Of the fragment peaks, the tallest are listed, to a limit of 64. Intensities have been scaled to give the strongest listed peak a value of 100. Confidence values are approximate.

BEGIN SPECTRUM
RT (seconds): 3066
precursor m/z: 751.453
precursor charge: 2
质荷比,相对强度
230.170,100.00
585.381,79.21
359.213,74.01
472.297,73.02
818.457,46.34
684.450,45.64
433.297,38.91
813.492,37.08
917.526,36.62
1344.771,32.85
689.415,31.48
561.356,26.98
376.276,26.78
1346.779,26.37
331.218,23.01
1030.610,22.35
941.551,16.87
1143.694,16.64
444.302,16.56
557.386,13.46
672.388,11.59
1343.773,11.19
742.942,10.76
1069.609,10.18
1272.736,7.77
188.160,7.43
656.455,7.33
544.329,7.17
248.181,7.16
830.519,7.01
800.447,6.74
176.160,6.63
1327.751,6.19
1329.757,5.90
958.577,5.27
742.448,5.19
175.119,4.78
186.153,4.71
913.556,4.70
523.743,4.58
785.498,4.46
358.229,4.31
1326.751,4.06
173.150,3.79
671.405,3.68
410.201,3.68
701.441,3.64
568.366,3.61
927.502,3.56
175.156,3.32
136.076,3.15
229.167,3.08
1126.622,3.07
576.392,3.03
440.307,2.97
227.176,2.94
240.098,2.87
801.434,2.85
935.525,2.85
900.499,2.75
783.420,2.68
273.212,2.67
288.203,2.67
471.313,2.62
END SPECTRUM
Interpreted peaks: 376.276 y1 +K[TMT6plex]; 433.297 y2 +G; 561.356 y3 +Q; 689.415 y4 +Q; 818.457 y5 +E; 917.526 y6 +V; 1030.610 y7 +L; 1143.694 y8 +L; 359.213 b1 +[TMT6plex]-E; 472.297 b2 +L; 585.381 b3 +L; 684.450 b4 +V; 813.492 b5 +E; 941.551 b6 +Q; 1069.609 b7 +Q; 1126.622 b8 +G; 544.329 y3-NH3; 671.405 y4-H2O; 672.388 y4-NH3; 800.447 y5-H2O; 801.434 y5-NH3; 900.499 y6-NH3; 331.218 a1; 444.302 a2; 557.386 a3; 656.455 a4; 785.498 a5; 913.556 a6; 742.448 prec-H2O^2+; 742.942 prec-NH3^2+; 227.176 int(LL); 230.170 intact tag
Sequence: [TMT6plex]-ELLVEQQGK[TMT6plex], probability 0.99
Modified residues: a TMT 6/10/11-plex tag on the N-terminus and a TMT 6/10/11-plex tag on K9 | Share of listed intensity explained: 80% | Neutral mass: 1500.891 Da

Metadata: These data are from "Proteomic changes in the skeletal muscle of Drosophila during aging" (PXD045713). The sample was obtained from Drosophila melanogaster. Experimental condition: run type: fraction series; strain: w1118; material: thorax (skeletal muscle), male; mixed conditions: age 1 week and 8 weeks; fraction: 15. Peptides were produced with trypsin as the protease. Spectra from Orbitrap Fusion, fragmentation method HCD.